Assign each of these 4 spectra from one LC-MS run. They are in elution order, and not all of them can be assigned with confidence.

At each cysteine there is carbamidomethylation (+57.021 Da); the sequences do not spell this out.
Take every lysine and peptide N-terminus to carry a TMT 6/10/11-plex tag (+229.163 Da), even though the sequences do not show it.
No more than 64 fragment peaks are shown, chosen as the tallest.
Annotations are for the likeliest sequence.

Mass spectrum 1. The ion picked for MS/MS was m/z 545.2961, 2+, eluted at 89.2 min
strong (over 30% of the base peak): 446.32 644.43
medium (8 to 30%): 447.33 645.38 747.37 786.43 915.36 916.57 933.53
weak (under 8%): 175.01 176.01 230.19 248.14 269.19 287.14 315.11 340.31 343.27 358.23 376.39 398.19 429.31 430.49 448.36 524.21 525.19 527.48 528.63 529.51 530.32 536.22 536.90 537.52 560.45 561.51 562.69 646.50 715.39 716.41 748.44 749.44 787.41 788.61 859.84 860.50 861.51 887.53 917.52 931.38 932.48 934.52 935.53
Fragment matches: y4 at 446.32; b3 at 644.43; b3 13C at 645.38; b6 at 915.36; y4 13C at 447.33; b5 at 786.43; y6 at 747.37; y1 at 175.01; b4 at 715.39; b1 at 343.27; b2 at 529.51; b5 13C at 787.41; y6 13C at 748.44; b4 13C at 716.41; y4-NH3 at 429.31; b2 13C at 530.32
Putative peptide: LWDAAER - 90%
Neutral mass: 1088.578 Da

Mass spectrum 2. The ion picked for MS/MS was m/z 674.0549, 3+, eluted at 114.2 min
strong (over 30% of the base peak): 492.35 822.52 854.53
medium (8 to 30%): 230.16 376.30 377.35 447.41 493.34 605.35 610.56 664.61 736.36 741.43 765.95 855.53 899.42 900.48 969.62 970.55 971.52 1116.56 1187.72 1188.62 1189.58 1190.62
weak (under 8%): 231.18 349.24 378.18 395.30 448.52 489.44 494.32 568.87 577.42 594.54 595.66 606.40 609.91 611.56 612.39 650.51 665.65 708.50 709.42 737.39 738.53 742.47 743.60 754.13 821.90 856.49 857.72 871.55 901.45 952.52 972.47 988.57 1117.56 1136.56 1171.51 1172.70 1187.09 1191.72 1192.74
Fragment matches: no assignments
Putative peptide: unknown
Neutral mass: 2019.143 Da

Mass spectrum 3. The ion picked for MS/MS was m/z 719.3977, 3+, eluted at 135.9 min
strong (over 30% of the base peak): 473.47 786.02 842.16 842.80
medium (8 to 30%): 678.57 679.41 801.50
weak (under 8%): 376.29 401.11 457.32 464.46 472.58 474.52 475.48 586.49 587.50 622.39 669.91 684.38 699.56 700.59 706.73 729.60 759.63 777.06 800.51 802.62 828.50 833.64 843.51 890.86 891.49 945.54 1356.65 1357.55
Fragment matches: b13 2+ at 842.80; y2 or b7 2+ at 473.47; b12 2+ at 786.02; y3 at 586.49; b7-H2O 2+ at 464.46; y3 13C at 587.50; b11 2+ at 729.60; y1 at 376.29; b7 at 945.54
Putative peptide: DITEASVFDSYILPK - 90%
Neutral mass: 2155.171 Da

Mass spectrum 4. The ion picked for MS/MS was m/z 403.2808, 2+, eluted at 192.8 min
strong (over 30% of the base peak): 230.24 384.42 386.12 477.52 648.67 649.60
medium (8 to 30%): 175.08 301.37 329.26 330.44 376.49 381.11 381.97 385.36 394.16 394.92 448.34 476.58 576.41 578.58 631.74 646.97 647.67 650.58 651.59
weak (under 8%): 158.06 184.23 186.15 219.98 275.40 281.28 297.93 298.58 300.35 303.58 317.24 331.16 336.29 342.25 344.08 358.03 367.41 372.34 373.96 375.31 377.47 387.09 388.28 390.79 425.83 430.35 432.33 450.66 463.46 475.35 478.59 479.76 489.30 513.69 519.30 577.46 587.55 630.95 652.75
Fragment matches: no assignments
Putative peptide: no peptide assigned
Neutral mass: 804.547 Da

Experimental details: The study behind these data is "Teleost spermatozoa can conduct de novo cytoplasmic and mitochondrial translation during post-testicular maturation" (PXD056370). The material is from Sparus aurata. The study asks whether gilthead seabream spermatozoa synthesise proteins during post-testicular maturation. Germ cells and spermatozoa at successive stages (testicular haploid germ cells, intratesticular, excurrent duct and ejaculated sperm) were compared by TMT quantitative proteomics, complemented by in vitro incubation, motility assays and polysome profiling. Proteolysis: trypsin. How were the ions fragmented? By CID. Low-resolution MS/MS; allow 0.5 m/z on fragment masses.